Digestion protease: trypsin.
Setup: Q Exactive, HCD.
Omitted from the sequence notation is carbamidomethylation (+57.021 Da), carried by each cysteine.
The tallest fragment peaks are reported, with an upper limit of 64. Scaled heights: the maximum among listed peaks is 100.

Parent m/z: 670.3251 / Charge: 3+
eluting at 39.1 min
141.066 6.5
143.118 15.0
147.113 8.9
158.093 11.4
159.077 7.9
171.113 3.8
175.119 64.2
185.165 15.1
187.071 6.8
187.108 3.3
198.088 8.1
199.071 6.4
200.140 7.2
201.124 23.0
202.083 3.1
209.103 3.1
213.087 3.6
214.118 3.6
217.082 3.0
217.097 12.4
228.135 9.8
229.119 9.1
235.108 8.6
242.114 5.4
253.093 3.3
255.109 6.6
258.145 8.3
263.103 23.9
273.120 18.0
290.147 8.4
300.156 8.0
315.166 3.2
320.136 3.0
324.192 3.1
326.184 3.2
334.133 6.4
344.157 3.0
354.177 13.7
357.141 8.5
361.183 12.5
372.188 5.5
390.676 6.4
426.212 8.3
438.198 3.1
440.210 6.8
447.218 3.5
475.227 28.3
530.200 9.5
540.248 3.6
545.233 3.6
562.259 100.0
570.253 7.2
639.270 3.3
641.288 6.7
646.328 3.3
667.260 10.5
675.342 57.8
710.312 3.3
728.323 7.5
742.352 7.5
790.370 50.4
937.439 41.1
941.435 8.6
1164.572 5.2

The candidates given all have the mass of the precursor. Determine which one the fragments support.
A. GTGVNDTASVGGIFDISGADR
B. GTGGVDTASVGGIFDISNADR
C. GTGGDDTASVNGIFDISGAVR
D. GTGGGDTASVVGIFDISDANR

Answer: B, GTGGVDTASVGGIFDISNADR.

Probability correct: 0.99
Assigned peaks: 175.119 y1, 290.147 y2, 361.183 y3, 475.227 y4, 562.259 y5, 675.342 y6, 790.370 y7, 937.439 y8, 1164.572 y11, 159.077 b2, 273.120 b4, 372.188 b5, 158.093 y1-NH3, 344.157 y3-NH3, 545.233 y5-NH3, 141.066 b2-H2O, 198.088 b3-H2O, 255.109 b4-H2O, 354.177 b5-H2O, 570.253 b7-H2O, 641.288 b8-H2O, 728.323 b9-H2O, 941.435 b12-H2O, 143.118 int(GI-CO), 171.113 int(GI), 187.071 int(AD), 187.108 int(SV), 199.071 int(DT-H2O), 201.124 int(IS), 202.083 int(SN), 214.118 int(GGV), 217.082 int(DT), 228.135 int(GGI), 229.119 int(DI), 235.108 int(FD-CO), 258.145 int(ASV), 263.103 int(FD), 315.166 int(ISN)